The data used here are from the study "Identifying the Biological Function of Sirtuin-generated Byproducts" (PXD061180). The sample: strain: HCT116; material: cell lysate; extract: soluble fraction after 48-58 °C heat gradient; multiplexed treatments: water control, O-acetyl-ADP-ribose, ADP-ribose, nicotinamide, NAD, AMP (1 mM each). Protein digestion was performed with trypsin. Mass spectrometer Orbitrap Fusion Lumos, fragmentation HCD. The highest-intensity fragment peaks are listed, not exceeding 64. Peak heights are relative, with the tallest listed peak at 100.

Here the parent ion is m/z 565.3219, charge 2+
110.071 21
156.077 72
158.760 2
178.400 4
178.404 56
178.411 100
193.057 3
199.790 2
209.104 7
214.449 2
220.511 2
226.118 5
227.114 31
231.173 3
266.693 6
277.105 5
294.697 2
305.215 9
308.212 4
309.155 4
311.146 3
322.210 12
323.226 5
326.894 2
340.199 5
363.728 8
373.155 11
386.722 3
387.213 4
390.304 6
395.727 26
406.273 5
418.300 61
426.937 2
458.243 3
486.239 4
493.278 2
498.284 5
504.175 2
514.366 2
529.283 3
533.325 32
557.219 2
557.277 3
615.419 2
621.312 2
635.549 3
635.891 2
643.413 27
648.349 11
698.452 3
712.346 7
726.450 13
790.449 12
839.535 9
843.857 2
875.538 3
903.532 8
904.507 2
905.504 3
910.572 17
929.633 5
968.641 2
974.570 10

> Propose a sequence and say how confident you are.
  (+304.21)-LPQM(+15.99)LAH | 98%

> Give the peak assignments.
mz,ion
156.077,y1
227.114,y2
340.199,y3
712.346,y6
418.300,b1
643.413,b3
790.449,b4
903.532,b5
974.570,b6
209.104,y2-18
648.349,y6-64
726.450,b4-64
839.535,b5-64
910.572,b6-64
390.304,a1
615.419,a3
875.538,a5
533.325,p-64^2+
373.155,int PQM(+15.99)
486.239,int PQM(+15.99)L
557.277,int PQM(+15.99)LA
110.071,imm(H)
305.215,cleaved tag